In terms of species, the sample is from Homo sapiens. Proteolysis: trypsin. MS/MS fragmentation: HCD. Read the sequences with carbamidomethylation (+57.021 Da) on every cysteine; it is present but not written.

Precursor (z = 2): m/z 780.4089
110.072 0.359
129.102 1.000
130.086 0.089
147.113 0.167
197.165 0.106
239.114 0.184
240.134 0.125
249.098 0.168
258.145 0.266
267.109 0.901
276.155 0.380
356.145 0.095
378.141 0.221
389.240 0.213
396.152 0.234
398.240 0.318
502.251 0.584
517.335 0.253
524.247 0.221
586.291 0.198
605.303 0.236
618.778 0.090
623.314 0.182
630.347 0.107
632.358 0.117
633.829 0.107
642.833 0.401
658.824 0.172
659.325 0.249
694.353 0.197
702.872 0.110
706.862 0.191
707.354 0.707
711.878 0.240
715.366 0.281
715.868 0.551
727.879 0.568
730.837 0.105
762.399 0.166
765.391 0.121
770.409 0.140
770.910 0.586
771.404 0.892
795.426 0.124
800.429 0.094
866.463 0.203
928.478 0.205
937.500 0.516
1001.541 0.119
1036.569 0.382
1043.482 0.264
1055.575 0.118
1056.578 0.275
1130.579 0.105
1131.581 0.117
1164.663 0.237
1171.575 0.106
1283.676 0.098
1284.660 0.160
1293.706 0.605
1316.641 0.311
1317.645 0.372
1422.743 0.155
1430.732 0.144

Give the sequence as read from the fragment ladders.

Precursor at m/z 780.4089 and 2+, hence neutral mass 1558.803 Da.

y ladder as read from the C-terminus, with water plus a proton (19.018) as the base:
y1 147.113: +128.095 = K
y2 276.155: +129.042 = E
y3 389.240: +113.085 = L/I
y4 517.335: +128.095 = K
y5 632.358: +115.023 = D
y6 795.426: +163.068 = Y
y7 866.463: +71.037 = A
y8 937.500: +71.037 = A
y9 1036.569: +99.069 = V
y10 1164.663: +128.094 = K
y11 1293.706: +129.043 = E
y12 1422.743: +129.037 = E
Final y -> MH+: 137.07 = H

b ladder (N-terminus first), start = proton (1.007):
b2 267.109: +266.102 = a gap consistent with E + H
b3 396.152: +129.043 = E
b4 524.247: +128.095 = K
b5 623.314: +99.067 = V
b6 694.353: +71.039 = A
b7 765.391: +71.038 = A
b9 1043.482: +278.091 = a gap consistent with D + Y, or F + M, or M + M(+15.99)
b10 1171.575: +128.093 = K
b11 1284.660: +113.085 = L/I
Beyond the last b ion, up to the whole peptide (MH+, less water): 257.14 = a gap consistent with E + K, or R + T

The peptide assignment is HEEKVAAYDKLEK, for which the calculated mass is 1558.799 Da. Note that the steps do not separate L from I.

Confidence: 99%
Assigned peaks:
Imm-H: 110.072
y1-H2O: 129.102
y1-NH3: 130.086
y1: 147.113
a2: 239.114
b2-H2O: 249.098
y2-H2O: 258.145
b2: 267.109
y2: 276.155
b3-H2O: 378.141
y3: 389.240
b3: 396.152
y4: 517.335
b4: 524.247
b10²⁺: 586.291
b5-H2O: 605.303
b5: 623.314
y5: 632.358
b11-H2O²⁺: 633.829
b11²⁺: 642.833
b6: 694.353
y12-H2O²⁺: 702.872
b12²⁺: 707.354
y12²⁺: 711.878
b7: 765.391
precursor-H2O²⁺: 771.404
y6: 795.426
y7: 866.463
y8: 937.500
y9: 1036.569
b9: 1043.482
y10: 1164.663
b10: 1171.575
b11: 1284.660
y11: 1293.706
y12: 1422.743